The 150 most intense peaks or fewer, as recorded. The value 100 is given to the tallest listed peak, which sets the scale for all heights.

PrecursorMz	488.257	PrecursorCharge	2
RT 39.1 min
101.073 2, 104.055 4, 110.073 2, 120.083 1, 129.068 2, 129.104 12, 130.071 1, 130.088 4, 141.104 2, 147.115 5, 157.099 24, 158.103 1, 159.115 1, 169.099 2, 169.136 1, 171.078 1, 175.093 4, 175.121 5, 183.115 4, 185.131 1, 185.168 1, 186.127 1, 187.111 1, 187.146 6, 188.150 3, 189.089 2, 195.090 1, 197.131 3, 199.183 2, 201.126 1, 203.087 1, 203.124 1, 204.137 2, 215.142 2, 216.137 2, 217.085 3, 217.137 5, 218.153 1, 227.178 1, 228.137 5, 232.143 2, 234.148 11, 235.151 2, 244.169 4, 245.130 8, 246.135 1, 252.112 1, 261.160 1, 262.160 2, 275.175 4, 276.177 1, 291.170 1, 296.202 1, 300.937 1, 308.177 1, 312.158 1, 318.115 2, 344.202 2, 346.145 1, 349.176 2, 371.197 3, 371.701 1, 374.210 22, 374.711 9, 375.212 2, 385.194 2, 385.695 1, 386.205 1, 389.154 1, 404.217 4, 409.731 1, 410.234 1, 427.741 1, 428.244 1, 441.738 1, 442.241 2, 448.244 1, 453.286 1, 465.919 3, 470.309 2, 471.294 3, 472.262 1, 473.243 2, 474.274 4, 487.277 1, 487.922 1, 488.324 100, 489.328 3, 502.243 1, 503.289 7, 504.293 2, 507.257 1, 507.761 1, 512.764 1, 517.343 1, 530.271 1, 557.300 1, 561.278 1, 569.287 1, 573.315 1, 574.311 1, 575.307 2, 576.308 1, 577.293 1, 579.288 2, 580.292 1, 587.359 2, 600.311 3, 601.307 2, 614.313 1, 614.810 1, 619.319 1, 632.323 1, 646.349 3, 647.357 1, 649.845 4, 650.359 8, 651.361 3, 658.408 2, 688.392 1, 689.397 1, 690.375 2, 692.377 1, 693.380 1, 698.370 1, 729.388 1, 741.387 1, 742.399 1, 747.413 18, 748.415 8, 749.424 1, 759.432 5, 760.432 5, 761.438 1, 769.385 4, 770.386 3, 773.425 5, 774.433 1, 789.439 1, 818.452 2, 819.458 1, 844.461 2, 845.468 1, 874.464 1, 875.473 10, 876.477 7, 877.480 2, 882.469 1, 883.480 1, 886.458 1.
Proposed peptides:
  MADAIIEGR (90%)
Intensity explained: 7%
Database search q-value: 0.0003
Neutral mass: 974.499 Da
Order not fixed by the main ion series: I6-E7
Fragment matches:
M immonium: 104.055
a2: 175.093
y1: 175.121
b2: 203.087
y2: 232.143
b3: 318.115
b4: 389.154
y4: 474.274
b5: 502.243
y5: 587.359
y7: 773.425
y7+i: 774.433
y8: 844.461
y8+i: 845.468
Likely also present: VGAPFVEGAK (2+), giving y1 147.115, b2 157.099, y2 218.153, b3 228.137, y3 275.175, y4 404.217, b5 472.262, y5 503.289, y6 650.359, y7 747.413, y8 818.452, y9 875.473

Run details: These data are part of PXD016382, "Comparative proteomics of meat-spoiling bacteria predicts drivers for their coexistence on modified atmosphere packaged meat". Sample conditions: material: bacterial cells; medium: meat simulation medium; time: exponential growth phase. Cleaved with trypsin. These are HCD spectra acquired on Q Exactive HF-X.